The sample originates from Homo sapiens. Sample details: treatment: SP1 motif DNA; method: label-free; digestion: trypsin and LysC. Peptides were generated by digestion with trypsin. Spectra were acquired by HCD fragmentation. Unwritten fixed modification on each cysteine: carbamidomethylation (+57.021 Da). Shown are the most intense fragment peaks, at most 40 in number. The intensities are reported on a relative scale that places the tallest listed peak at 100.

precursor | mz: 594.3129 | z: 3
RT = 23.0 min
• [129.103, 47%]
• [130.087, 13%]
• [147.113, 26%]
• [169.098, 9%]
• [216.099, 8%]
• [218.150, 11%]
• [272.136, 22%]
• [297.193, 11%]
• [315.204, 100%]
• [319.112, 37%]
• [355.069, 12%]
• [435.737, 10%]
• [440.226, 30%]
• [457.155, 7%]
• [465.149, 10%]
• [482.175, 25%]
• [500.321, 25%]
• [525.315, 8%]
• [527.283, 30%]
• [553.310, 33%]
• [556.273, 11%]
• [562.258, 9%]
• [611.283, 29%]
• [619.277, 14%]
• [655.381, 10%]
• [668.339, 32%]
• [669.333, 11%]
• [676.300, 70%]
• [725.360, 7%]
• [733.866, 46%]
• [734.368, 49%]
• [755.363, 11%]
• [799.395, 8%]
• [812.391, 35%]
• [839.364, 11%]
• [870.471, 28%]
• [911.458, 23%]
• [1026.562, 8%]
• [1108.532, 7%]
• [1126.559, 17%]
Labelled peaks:
y1-H2O	129.103
y1-NH3	130.087
y1	147.113
int PA	169.098
int SQ	216.099
y2	218.150
b2	272.136
y3-H2O	297.193
y3	315.204
y8++	435.737
b4	440.226
a5	525.315
y5	527.283
b5	553.310
y6	655.381
b6	668.339
b14-NH3++	725.360
b14++	733.866
b14++ M+1	734.368
b7	755.363
b8	812.391
y8	870.471
b9	911.458
y10	1026.562
b11-H2O	1108.532
b11	1126.559
Proposed peptides:
#1 RDPALN[+0.9840]SGVSQKPDPAK (99%)
Modified residues: deamidation on N6; Molecular formula: C75H125N23O27; Theoretical neutral mass: 1779.9115 Da; Protein's organism: Homo sapiens